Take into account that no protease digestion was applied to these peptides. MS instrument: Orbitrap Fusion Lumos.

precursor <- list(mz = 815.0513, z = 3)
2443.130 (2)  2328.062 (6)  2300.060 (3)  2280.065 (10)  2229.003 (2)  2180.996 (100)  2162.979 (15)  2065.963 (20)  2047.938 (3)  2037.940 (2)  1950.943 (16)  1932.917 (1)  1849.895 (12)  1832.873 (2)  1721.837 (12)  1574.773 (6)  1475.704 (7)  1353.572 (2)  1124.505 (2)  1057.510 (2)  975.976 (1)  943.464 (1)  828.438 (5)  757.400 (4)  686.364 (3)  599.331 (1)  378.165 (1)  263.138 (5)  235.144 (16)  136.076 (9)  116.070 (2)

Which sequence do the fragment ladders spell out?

Charge 3+ and m/z 815.0513 put the neutral mass of the precursor at 2442.132 Da.

The y-ion series, read from the C-terminus, with a start of 19.018 (water plus a proton):
y1 116.070: +97.052 = P
y ion 599.331: +483.261 = a gap that this step does not resolve
y ion 686.364: +87.033 = S
y ion 757.400: +71.036 = A
y ion 828.438: +71.038 = A
y ion 943.464: +115.026 = D
y ion 1057.510: +114.046 = N
y ion 1475.704: +418.194 = a gap that this step does not resolve
y ion 1574.773: +99.069 = V
y ion 1721.837: +147.064 = F
y ion 1849.895: +128.058 = Q
y ion 1950.943: +101.048 = T
y ion 2065.963: +115.020 = D
y ion 2180.996: +115.033 = D
y ion 2280.065: +99.069 = V
Step from the last y ion to MH+: 163.07 = Y

The b ladder begins at 1.007 (a proton) and is read from the N-terminus:
b2 263.138: +262.131 = a gap that could be V + Y
b3 378.165: +115.027 = D
b ion 2229.003: +1850.838 = a gap that this step does not resolve
b ion 2328.062: +99.059 = V
MH+ less water exceeds the last b ion by 97.07, corresponding to P

Between the cleavages of b 2229.003 and y 599.331, by the precursor mass: 384.19 = a gap that this step does not resolve

Result: YVDDTQFV(418.194 Da)NDAAS(384.19 Da)VP, incomplete where a mass is shown.

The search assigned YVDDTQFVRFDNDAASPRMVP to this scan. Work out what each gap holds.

RFD accounts for the 418.194 gap (calc. 418.196).
PRM accounts for the 384.19 gap (calc. 384.194).
Total: 2442.127 Da calculated, 2442.132 Da from the precursor.

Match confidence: 0.99
Peaks accounted for:
  116.070 y(1)
  136.076 imm Y
  235.144 a(2)
  263.138 b(2)
  378.165 b(3)
  599.331 y(5)
  686.364 y(6)
  757.400 y(7)
  828.438 y(8)
  943.464 y(9)
  975.976 y(17)^2
  1057.510 y(10)
  1475.704 y(13)
  1574.773 y(14)
  1721.837 y(15)
  1832.873 y(16)-NH3
  1849.895 y(16)
  1932.917 y(17)-H2O
  1950.943 y(17)
  2065.963 y(18)
  2162.979 y(19)-H2O
  2180.996 y(19)
  2229.003 b(19)
  2280.065 y(20)
  2300.060 a(20)
  2328.062 b(20)
  2443.130 prec